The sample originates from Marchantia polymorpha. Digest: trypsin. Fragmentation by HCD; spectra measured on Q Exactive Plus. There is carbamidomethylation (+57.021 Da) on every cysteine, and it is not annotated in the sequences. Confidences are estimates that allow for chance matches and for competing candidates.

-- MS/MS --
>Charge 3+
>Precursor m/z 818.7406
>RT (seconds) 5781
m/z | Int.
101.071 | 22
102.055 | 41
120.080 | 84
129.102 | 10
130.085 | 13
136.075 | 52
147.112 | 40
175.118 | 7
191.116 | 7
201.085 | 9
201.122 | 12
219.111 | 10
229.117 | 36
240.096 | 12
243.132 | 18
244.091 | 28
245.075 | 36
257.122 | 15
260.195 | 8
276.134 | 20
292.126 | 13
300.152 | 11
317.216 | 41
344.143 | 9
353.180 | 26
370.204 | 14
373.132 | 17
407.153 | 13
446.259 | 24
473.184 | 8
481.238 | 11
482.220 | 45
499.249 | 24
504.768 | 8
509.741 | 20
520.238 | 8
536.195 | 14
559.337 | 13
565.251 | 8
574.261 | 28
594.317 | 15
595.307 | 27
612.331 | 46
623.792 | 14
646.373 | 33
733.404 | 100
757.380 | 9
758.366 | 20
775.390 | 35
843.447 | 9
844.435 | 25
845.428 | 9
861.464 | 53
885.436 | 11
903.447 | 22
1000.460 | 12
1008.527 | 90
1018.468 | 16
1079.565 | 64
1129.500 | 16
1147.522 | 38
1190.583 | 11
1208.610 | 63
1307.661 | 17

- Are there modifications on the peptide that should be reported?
  The answer is no.

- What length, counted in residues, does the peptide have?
  The peptide is 21 residues long.

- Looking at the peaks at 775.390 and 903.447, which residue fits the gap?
  Observed 128.057, residue mass 128.059, matched to glutamine (Q).

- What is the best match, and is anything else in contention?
  1. QQLELYQDEVEAFQSSLEGLK 0.99

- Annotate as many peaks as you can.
  a(1) = 101.071 | immonium E = 102.055 | immonium F = 120.080 | y(1)-18 = 129.102 | y(1)-17 = 130.085 | immonium Y = 136.075 | y(1) = 147.112 | int(AF-28) = 191.116 | int(EA) = 201.085 | int(SL) = 201.122 | int(AF) = 219.111 | int(EV) = 229.117 | b(2)-17 = 240.096 | int(LE) = 243.132 | int(QD) = 244.091 | int(DE) = 245.075 | b(2) = 257.122 | y(2) = 260.195 | int(FQ) = 276.134 | int(YQ) = 292.126 | int(VEA) = 300.152 | y(3) = 317.216 | int(DEV) = 344.143 | b(3)-17 = 353.180 | b(3) = 370.204 | int(QDE) = 373.132 | int(YQD) = 407.153 | y(4) = 446.259 | int(DEVE) = 473.184 | b(4)-18 = 481.238 | b(4)-17 = 482.220 | b(4) = 499.249 | y(9)^2 = 504.768 | int(LYQD) = 520.238 | int(YQDE) = 536.195 | y(5) = 559.337 | b(5)-18 = 594.317 | b(5)-17 = 595.307 | b(5) = 612.331 | y(6) = 646.373 | y(7) = 733.404 | b(6)-18 = 757.380 | b(6)-17 = 758.366 | b(6) = 775.390 | y(8)-18 = 843.447 | y(8)-17 = 844.435 | y(8) = 861.464 | b(7)-18 = 885.436 | b(7) = 903.447 | b(8)-18 = 1000.460 | y(9) = 1008.527 | b(8) = 1018.468 | y(10) = 1079.565 | b(9)-18 = 1129.500 | b(9) = 1147.522 | y(11)-18 = 1190.583 | y(11) = 1208.610 | y(12) = 1307.661